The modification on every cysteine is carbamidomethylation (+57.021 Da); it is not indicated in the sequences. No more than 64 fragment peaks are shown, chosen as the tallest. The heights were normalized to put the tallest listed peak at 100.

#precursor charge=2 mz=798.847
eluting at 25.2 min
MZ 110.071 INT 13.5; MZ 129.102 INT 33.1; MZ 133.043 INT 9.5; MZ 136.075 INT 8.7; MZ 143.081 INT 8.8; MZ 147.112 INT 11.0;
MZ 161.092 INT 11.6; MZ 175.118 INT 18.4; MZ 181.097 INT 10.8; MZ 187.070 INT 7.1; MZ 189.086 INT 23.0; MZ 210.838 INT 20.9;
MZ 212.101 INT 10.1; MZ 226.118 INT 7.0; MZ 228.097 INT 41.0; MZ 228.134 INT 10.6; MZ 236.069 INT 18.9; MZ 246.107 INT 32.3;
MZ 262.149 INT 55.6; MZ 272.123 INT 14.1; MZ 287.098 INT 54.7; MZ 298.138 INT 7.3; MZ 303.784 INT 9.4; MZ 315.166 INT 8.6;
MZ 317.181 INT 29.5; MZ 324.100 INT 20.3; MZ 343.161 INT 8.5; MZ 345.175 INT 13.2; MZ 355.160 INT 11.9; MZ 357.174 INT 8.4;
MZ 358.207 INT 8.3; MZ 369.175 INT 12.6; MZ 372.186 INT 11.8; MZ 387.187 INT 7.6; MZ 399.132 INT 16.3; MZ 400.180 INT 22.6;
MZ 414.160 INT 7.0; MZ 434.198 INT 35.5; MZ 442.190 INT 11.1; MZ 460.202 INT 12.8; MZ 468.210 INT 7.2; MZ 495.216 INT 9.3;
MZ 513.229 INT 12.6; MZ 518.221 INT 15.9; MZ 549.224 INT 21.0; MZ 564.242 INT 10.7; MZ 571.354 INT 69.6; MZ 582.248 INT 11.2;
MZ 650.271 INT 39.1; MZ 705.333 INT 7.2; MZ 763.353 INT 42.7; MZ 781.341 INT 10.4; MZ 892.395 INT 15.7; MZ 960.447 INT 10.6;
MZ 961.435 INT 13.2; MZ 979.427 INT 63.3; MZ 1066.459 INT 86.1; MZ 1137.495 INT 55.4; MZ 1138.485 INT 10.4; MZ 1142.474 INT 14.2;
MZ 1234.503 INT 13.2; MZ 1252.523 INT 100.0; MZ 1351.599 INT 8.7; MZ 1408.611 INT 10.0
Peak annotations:
  161.09 a2
  175.12 y1
  187.07 int(DA)
  189.09 b2
  228.10 b3-H2O
  246.11 b3
  262.15 y2
  272.12 int(GVD)
  317.18 a4
  343.16 int(GVDA)
  345.18 b4
  387.19 int(ITDG)
  434.20 y4
  442.19 b5-H2O
  460.20 b5
  513.23 b6-H2O
  549.22 y5
  650.27 y6
  763.35 y7
  892.40 y8
  979.43 y9
  1066.46 y10
  1137.50 y11
  1234.50 y12-H2O
  1252.52 y12
  1351.60 y13
  1408.61 y14
Suggested sequence: STGVDASSEITDGDSR
Assignment confidence: secure
Elemental formula: C61H101N19O31; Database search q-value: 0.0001; From protein: RNA-binding protein Nova-1-like isoform X1 (LOC116301726, A0A6P8IIV0); Measured neutral mass: 1595.679 Da; Peptide ends: one end was not made by the enzyme; Residues whose order the peaks leave open: S1-T2, G13-D14

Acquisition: Sample organism: Actinia fragacea. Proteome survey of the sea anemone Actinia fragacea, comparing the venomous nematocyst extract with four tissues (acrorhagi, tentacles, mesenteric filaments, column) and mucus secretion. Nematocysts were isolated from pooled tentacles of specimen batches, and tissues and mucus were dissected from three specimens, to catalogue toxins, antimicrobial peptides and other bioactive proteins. Experimental condition: extract: SDT buffer protein extract, trypsin digest. Proteins were proteolysed with trypsin. Data were collected with HCD fragmentation on Q Exactive HF.